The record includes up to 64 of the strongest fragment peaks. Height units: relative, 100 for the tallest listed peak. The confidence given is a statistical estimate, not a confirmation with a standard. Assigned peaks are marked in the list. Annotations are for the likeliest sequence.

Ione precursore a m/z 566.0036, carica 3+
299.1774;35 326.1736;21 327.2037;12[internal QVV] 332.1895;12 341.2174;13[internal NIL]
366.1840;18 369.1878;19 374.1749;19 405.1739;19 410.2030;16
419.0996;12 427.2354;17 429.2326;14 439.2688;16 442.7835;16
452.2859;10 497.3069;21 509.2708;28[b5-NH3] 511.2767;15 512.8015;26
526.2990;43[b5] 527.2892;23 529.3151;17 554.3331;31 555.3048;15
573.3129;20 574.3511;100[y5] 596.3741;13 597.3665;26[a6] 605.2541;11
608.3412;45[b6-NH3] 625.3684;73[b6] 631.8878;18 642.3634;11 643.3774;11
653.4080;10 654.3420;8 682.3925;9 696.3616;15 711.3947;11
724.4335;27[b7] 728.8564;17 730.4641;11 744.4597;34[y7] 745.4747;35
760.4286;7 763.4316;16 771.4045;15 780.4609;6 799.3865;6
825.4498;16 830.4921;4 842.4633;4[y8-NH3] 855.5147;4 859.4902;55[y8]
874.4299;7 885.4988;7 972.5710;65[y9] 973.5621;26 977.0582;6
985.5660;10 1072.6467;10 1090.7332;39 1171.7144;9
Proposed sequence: AQVVQVVLDGLSNILK - strong
Modifications: none
Elemental formula: C76H134N20O23
Mass error: -2.4 ppm
Bonds covered: 6 of 15
Organism: Mus musculus
Neutral mass: 1694.989 Da
Peptide ends: one end was not made by the enzyme

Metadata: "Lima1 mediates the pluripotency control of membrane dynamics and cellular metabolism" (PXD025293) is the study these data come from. Sample: Mus musculus. Digest: trypsin. Which instrument? timsTOF Pro. Peaks come from MaxQuant's processed lists, in which most multiply charged fragments are given as 1+.